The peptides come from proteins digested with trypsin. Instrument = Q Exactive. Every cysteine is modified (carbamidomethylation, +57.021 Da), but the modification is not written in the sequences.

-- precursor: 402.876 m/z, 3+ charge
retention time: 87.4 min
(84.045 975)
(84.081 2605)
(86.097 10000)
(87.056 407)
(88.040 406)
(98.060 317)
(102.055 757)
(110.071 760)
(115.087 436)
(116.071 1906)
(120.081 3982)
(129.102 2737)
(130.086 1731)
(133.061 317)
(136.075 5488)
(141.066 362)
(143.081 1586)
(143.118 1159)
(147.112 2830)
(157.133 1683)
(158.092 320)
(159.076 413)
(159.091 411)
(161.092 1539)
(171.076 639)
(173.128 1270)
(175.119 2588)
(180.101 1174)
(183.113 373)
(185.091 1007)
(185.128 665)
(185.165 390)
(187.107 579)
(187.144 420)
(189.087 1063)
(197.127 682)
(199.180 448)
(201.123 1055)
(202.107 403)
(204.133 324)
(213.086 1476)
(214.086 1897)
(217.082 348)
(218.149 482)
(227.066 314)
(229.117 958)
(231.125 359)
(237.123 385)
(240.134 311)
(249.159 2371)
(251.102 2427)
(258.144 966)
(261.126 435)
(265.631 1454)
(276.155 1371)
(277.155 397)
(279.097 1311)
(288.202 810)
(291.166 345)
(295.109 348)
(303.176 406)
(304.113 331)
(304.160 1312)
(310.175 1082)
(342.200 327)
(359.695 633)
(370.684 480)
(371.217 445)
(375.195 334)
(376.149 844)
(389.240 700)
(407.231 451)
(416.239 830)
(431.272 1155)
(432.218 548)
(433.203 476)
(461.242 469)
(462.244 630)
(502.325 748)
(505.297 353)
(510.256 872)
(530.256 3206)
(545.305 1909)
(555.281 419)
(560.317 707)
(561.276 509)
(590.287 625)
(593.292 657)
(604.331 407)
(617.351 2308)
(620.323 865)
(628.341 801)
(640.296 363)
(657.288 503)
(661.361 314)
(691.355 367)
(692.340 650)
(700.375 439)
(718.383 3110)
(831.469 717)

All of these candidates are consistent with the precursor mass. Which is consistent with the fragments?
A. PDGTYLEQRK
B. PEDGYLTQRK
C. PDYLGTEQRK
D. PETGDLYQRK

Candidate C.

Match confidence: secure, 99%
Ions assigned: 147.112 [y1 +K], 431.272 [y3 +QR], 560.317 [y4 +E], 661.361 [y5 +T], 718.383 [y6 +G], 359.695 [y6^2], 831.469 [y7 +L], 416.239 [y7^2], 555.281 [y9^2 +DY], 213.086 [b2 +PD], 376.149 [b3 +Y], 129.102 [y1-18], 130.086 [y1-17], 700.375 [y6-18], 407.231 [y7-18^2], 185.091 [a2], 84.045 [immonium E-18], 84.081 [immonium K-17], 86.097 [immonium L/I], 88.040 [immonium D], 102.055 [immonium E], 136.075 [immonium Y]